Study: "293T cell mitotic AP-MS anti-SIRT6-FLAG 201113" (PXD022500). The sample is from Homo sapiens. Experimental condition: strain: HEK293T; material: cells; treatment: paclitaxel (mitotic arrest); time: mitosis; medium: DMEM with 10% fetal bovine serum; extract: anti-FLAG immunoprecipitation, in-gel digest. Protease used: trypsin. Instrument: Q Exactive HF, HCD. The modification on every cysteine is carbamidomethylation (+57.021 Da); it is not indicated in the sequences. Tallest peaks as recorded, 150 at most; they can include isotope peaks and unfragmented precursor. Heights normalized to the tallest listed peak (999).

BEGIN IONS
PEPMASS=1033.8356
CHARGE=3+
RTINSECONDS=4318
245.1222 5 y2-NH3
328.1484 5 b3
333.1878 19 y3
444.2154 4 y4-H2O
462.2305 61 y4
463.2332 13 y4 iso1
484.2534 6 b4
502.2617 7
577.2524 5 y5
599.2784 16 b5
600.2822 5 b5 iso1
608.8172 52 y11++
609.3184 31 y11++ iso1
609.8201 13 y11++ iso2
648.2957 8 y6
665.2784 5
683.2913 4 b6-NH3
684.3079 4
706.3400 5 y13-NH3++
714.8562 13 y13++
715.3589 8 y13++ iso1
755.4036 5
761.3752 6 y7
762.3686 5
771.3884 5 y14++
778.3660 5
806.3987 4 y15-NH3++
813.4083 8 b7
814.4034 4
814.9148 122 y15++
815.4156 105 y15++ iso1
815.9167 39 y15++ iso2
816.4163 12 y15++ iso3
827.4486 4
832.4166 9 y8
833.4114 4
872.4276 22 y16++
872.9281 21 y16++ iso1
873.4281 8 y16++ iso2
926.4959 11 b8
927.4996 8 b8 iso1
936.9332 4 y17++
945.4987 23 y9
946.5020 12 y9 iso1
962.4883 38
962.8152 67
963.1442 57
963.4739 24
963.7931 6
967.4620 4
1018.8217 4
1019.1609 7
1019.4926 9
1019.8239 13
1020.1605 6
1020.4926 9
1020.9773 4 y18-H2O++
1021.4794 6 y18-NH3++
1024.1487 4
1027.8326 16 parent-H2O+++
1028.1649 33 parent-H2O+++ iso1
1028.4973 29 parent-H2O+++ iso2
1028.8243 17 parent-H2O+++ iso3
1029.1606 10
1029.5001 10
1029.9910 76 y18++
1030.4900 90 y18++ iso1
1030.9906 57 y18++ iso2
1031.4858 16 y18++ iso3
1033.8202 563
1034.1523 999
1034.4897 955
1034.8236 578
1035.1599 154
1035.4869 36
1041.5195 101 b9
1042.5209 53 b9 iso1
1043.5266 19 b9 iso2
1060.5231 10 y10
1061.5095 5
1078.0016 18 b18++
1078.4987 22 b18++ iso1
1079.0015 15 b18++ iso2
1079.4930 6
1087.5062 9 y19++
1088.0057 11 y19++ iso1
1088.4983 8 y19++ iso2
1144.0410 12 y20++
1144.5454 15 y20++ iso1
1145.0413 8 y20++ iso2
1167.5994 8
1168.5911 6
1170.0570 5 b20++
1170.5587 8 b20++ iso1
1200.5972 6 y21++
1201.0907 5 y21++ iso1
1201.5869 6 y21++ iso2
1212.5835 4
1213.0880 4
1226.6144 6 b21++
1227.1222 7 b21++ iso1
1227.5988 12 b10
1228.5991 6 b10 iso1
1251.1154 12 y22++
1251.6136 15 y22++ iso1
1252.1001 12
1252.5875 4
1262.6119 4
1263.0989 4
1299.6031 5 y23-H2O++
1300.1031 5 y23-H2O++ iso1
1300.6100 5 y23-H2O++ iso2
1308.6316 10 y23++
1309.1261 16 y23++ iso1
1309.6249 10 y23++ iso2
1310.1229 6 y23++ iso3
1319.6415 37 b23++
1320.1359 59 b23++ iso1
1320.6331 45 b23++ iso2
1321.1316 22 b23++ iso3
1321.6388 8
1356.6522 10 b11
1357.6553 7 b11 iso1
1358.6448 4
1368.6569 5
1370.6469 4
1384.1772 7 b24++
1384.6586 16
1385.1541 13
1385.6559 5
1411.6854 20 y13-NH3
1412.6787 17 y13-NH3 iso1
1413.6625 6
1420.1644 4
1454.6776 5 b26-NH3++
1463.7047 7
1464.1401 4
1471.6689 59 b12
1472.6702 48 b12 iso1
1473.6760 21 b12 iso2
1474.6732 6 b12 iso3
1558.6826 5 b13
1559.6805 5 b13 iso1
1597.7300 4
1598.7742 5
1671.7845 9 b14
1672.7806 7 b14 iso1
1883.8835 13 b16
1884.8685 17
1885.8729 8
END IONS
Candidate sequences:
  [Formyl]-GELRDTILDWEDSLPDRDLALADEASR | very low, 25%
Neutral mass: 3098.485 Da